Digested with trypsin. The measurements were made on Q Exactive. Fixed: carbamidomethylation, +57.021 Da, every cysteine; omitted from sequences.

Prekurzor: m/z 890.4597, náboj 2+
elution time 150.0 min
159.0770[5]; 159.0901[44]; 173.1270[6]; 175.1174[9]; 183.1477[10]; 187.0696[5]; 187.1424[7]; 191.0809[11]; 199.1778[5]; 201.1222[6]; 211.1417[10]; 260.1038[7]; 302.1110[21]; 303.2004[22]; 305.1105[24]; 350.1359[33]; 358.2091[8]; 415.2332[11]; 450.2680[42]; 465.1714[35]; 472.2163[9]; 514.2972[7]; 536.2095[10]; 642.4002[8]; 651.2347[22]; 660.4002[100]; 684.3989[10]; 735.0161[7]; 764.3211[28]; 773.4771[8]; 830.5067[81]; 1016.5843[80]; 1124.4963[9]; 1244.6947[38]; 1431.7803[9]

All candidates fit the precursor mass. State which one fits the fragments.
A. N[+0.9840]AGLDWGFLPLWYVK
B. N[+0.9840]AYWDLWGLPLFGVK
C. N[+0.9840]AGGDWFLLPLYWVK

N[+0.9840]AYWDLWGLPLFGVK (B).

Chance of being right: 98%
Peaks accounted for: 303.20 [y3], 450.27 [y4], 660.40 [y6], 830.51 [y8], 1016.58 [y9], 1244.69 [y11], 187.07 [b2], 350.14 [b3], 536.21 [b4], 651.23 [b5], 764.32 [b6], 159.08 [a2], 183.15 [internal-LP-CO], 211.14 [internal-LP], 302.11 [internal-WD], 358.21 [internal-PLF], 415.23 [internal-PLFG], 465.17 [internal-YWD], 472.22 [internal-DLWG], 514.30 [internal-PLFGV], 159.09 [imm W]